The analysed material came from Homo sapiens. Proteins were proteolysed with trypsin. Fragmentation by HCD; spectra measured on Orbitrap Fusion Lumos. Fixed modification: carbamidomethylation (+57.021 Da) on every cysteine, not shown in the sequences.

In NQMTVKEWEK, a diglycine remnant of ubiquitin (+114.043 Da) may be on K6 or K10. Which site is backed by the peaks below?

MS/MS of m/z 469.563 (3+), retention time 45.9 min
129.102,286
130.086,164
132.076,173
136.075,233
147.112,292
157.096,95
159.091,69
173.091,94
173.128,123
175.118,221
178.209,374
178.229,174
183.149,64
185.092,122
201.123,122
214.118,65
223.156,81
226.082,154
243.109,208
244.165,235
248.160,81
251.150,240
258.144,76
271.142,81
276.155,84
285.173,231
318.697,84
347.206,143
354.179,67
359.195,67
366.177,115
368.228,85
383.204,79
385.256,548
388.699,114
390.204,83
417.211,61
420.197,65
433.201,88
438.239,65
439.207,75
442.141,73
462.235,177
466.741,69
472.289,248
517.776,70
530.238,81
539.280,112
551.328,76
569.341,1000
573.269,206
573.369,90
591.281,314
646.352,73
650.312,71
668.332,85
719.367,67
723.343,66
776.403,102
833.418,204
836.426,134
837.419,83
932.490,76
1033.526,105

Ion(s) y1 at 147.112, y3 at 462.235 and y4 at 591.281: match for K6, no match for K10. The position is K6, as in NQMTVK[GG]EWEK.

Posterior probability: 0.99
Ion assignments: {"129.102": "y1-H2O", "130.086": "y1-NH3", "147.112": "y1", "159.091": "Imm-W", "226.082": "b2-NH3", "243.109": "b2", "258.144": "y2-H2O", "276.155": "y2", "417.211": "y5^2+", "462.235": "y3", "466.741": "y6^2+", "573.269": "y4-H2O", "591.281": "y4", "833.418": "y5", "932.490": "y6", "1033.526": "y7"}